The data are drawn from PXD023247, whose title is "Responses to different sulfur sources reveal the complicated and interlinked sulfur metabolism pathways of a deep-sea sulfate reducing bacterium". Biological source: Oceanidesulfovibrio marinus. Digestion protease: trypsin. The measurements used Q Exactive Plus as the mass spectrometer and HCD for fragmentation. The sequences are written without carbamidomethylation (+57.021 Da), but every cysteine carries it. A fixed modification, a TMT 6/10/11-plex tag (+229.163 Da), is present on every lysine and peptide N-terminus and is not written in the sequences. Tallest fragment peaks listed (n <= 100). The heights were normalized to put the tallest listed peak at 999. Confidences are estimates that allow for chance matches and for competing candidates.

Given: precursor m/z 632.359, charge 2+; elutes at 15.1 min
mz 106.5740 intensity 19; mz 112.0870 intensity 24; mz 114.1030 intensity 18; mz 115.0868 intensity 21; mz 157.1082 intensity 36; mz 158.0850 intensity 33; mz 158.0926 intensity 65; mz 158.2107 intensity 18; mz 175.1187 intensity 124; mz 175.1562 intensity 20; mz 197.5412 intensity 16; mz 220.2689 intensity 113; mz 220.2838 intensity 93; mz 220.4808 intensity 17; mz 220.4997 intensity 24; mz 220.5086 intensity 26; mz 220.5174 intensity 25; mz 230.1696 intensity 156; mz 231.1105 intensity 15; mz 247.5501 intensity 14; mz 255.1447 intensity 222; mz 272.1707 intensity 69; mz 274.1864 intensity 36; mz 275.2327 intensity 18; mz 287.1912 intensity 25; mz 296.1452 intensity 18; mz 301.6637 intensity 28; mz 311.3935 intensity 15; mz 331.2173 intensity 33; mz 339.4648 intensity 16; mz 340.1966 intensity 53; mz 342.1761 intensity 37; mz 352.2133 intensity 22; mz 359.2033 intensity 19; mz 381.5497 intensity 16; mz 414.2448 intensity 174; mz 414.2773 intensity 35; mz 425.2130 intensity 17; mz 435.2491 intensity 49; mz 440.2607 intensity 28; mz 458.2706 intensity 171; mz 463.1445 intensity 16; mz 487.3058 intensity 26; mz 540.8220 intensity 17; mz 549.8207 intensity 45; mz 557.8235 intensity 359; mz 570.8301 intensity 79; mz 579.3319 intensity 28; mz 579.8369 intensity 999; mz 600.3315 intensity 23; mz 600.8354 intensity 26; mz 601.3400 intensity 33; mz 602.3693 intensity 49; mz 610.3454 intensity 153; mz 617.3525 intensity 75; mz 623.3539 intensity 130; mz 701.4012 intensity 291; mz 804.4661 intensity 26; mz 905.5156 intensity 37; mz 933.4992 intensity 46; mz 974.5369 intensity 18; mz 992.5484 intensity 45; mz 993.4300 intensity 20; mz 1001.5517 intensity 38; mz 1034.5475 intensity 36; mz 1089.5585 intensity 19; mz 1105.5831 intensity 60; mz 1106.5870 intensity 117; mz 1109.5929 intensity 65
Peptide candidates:
- TGTLTTTSPR 0.99
Elemental formula: C50[13C]4H95N14[15N]O19; Monoisotopic mass: 1262.7033 Da; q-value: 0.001; Stretches of unproven order: G2-L4
Fragment matches: imm R-NH3 (112.09) | y(1)-H2O+ (157.11) | y(1)-NH3+ (158.09) | y(1)+ (175.12) | whole tag (230.17) | y(2)-NH3+ (255.14) | y(2)+ (272.17) | b(1)+ (331.22) | y(3)-NH3+ (342.18) | y(3)+ (359.20) | b(4)+ (602.37) | precursor-H2O++ (623.35) | b(6)+ (804.47) | b(7)+ (905.52) | y(9)+ (933.50) | b(8)-H2O+ (974.54) | b(8)+ (992.55)